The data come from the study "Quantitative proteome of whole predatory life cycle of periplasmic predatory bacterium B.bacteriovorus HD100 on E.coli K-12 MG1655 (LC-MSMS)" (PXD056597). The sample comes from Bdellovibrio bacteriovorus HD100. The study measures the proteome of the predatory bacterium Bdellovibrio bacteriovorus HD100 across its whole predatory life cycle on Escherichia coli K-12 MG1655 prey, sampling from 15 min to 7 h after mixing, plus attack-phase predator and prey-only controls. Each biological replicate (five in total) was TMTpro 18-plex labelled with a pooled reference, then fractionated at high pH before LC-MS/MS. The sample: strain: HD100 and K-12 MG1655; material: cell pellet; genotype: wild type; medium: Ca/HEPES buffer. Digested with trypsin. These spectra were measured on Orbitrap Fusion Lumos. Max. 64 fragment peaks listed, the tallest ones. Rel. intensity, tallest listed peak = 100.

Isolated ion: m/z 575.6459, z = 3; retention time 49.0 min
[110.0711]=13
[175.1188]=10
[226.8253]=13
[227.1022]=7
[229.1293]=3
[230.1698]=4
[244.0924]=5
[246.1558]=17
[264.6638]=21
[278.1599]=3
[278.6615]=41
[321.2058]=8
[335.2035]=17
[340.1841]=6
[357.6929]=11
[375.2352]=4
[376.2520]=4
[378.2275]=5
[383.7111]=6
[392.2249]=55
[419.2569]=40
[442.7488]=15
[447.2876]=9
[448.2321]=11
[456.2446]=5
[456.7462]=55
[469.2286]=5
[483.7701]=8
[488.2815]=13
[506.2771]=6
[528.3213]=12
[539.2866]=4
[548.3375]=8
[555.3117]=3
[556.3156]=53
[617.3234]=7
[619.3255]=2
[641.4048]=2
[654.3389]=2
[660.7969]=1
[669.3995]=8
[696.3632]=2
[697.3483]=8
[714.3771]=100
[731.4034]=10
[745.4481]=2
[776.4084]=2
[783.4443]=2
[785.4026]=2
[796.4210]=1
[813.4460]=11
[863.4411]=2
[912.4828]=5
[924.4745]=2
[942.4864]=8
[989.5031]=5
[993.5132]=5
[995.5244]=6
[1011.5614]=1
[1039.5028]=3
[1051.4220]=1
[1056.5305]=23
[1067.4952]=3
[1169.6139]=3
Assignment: (tmtpro)-NHLNEVPEIEAR (secure, 99%)
Formula: C68[13C]7H122N20[15N]2O24
Monoisotopic mass: 1723.9178 Da
Share of listed intensity explained: 80%
Bond coverage: 10 of 11
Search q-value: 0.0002
Protein match: HNH endonuclease (Bd2091, Q6MLC2)
Position in protein: 144-155
Precursor neutral mass: 1723.916 Da
What each peak is:
[110.0711]=13 (immonium H)
[175.1188]=10 (y1)
[226.8253]=13 (?)
[227.1022]=7 (internal PE)
[229.1293]=3 (y2-17)
[230.1698]=4 (?)
[244.0924]=5 (internal NE)
[246.1558]=17 (y2)
[264.6638]=21 (?)
[278.1599]=3 (?)
[278.6615]=41 (b2^2)
[321.2058]=8 (?)
[335.2035]=17 (b3^2)
[340.1841]=6 (internal PEI)
[357.6929]=11 (y6^2)
[375.2352]=4 (?)
[376.2520]=4 (?)
[378.2275]=5 (?)
[383.7111]=6 (b4-17^2)
[392.2249]=55 (b4^2)
[419.2569]=40 (b1)
[442.7488]=15 (?)
[447.2876]=9 (?)
[448.2321]=11 (b5-17^2)
[456.2446]=5 (internal LNEV)
[456.7462]=55 (b5^2)
[469.2286]=5 (internal PEIE)
[483.7701]=8 (?)
[488.2815]=13 (y4)
[506.2771]=6 (b6^2)
[528.3213]=12 (a2)
[539.2866]=4 (b2-17)
[548.3375]=8 (?)
[555.3117]=3 (?)
[556.3156]=53 (b2)
[617.3234]=7 (y5)
[619.3255]=2 (b8^2)
[641.4048]=2 (a3)
[654.3389]=2 (?)
[660.7969]=1 (?)
[669.3995]=8 (b3)
[696.3632]=2 (y6-18)
[697.3483]=8 (y6-17)
[714.3771]=100 (y6)
[731.4034]=10 (?)
[745.4481]=2 (?)
[776.4084]=2 (?)
[783.4443]=2 (b4)
[785.4026]=2 (?)
[796.4210]=1 (y7-17)
[813.4460]=11 (y7)
[863.4411]=2 (?)
[912.4828]=5 (b5)
[924.4745]=2 (y8-18)
[942.4864]=8 (y8)
[989.5031]=5 (?)
[993.5132]=5 (?)
[995.5244]=6 (?)
[1011.5614]=1 (b6)
[1039.5028]=3 (y9-17)
[1051.4220]=1 (?)
[1056.5305]=23 (y9)
[1067.4952]=3 (?)
[1169.6139]=3 (y10)